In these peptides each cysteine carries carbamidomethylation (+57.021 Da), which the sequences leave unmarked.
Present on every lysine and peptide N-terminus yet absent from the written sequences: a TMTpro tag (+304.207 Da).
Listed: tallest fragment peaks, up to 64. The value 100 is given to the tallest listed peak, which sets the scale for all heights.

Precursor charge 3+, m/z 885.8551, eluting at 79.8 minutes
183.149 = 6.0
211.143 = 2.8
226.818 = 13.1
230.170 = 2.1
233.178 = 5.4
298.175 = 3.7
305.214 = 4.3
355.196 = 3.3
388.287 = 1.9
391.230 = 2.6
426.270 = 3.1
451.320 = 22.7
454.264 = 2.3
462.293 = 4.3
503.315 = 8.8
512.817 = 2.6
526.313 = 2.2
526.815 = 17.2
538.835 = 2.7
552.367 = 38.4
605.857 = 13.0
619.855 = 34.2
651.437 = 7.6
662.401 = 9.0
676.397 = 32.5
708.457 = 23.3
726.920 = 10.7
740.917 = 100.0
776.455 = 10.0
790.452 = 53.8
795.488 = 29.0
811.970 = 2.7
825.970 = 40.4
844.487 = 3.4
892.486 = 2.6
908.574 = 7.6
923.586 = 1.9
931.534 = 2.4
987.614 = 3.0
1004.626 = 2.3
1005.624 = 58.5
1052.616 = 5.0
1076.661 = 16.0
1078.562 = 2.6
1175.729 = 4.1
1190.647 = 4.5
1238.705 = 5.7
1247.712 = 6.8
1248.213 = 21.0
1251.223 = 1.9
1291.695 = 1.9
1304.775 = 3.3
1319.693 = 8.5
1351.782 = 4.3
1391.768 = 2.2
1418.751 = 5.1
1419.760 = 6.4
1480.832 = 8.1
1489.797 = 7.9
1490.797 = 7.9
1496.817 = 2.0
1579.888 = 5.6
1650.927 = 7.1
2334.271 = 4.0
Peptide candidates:
  GKEEWIEVAPLSGVTK (confidence 99%)
Bond coverage: 13 of 15; Species: Bdellovibrio bacteriovorus; Order not shown by the fragments: G1-E3
Matched peaks:
183.149 = 6.0 <int(PL-CO)>
211.143 = 2.8 <int(PL)>
226.818 = 13.1 <unassigned>
230.170 = 2.1 <unassigned>
233.178 = 5.4 <unassigned>
298.175 = 3.7 <int(PLS)>
305.214 = 4.3 <tag ion>
355.196 = 3.3 <int(PLSG)>
388.287 = 1.9 <unassigned>
391.230 = 2.6 <unassigned>
426.270 = 3.1 <unassigned>
451.320 = 22.7 <y1>
454.264 = 2.3 <int(PLSGV)>
462.293 = 4.3 <b3 2+>
503.315 = 8.8 <y7 2+>
512.817 = 2.6 <unassigned>
526.313 = 2.2 <unassigned>
526.815 = 17.2 <b4 2+>
538.835 = 2.7 <y8 2+>
552.367 = 38.4 <y2>
605.857 = 13.0 <unassigned>
619.855 = 34.2 <b5 2+>
651.437 = 7.6 <y3>
662.401 = 9.0 <unassigned>
676.397 = 32.5 <b6 2+>
708.457 = 23.3 <y4>
726.920 = 10.7 <unassigned>
740.917 = 100.0 <b7 2+>
776.455 = 10.0 <unassigned>
790.452 = 53.8 <b8 2+>
795.488 = 29.0 <y5>
811.970 = 2.7 <unassigned>
825.970 = 40.4 <b9 2+>
844.487 = 3.4 <unassigned>
892.486 = 2.6 <unassigned>
908.574 = 7.6 <y6>
923.586 = 1.9 <b3>
931.534 = 2.4 <unassigned>
987.614 = 3.0 <y7-H2O>
1004.626 = 2.3 <unassigned>
1005.624 = 58.5 <y7>
1052.616 = 5.0 <b4>
1076.661 = 16.0 <y8>
1078.562 = 2.6 <unassigned>
1175.729 = 4.1 <y9>
1190.647 = 4.5 <unassigned>
1238.705 = 5.7 <b5>
1247.712 = 6.8 <unassigned>
1248.213 = 21.0 <unassigned>
1251.223 = 1.9 <unassigned>
1291.695 = 1.9 <unassigned>
1304.775 = 3.3 <y10>
1319.693 = 8.5 <unassigned>
1351.782 = 4.3 <b6>
1391.768 = 2.2 <unassigned>
1418.751 = 5.1 <unassigned>
1419.760 = 6.4 <unassigned>
1480.832 = 8.1 <b7>
1489.797 = 7.9 <unassigned>
1490.797 = 7.9 <unassigned>
1496.817 = 2.0 <unassigned>
1579.888 = 5.6 <b8>
1650.927 = 7.1 <b9>
2334.271 = 4.0 <unassigned>

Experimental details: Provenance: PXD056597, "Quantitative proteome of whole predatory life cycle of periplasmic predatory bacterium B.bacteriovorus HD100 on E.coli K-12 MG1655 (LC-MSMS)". Organism: Bdellovibrio bacteriovorus HD100. Enzyme used for proteolysis: trypsin. Spectrometer: Orbitrap Fusion Lumos.